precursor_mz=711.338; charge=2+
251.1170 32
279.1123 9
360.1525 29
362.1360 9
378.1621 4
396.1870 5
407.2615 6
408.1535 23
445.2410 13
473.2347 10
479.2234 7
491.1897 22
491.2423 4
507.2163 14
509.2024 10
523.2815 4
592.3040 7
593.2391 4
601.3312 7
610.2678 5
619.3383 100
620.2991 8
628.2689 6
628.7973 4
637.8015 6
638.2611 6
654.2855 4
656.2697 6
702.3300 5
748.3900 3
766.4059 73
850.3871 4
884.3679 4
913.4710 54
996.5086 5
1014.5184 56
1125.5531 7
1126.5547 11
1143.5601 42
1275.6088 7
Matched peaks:
y3+ +FIK: 407.2615
y5+ +PD: 619.3383
y6+ +F: 766.4059
y7+ +F: 913.4710
y8+ +T: 1014.5184
y9+ +E: 1143.5601
y10++ +M: 637.8015
b2+ +FM: 279.1123
b3+ +E: 408.1535
b4+ +T: 509.2024
b5+ +F: 656.2697
y5-H2O+: 601.3312
y6-H2O+: 748.3900
y8-H2O+: 996.5086
y9-H2O+: 1125.5531
y10-H2O++: 628.7973
b4-H2O+: 491.1897
b5-H2O+: 638.2611
a2+: 251.1170
a5+: 628.2689
prec-H2O++: 702.3300
internal-FPD: 360.1525
internal-MET: 362.1360
internal-ETF: 378.1621
internal-TFF: 396.1870
internal-PDFI: 473.2347
internal-FFPD: 507.2163
Top hit: FMETFFPDFIK 99%
Elemental formula: C71H96N12O17S
Theoretical neutral mass: 1420.6737 Da
Intensity explained: 87%
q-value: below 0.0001
Residues whose order the peaks leave open: P7-D8, F9-K11

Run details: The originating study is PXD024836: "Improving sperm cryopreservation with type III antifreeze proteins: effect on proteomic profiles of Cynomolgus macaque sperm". Sample conditions: organism: Macaca fascicularis; material: sperm. Protease: trypsin. Acquisition was done on timsTOF Pro.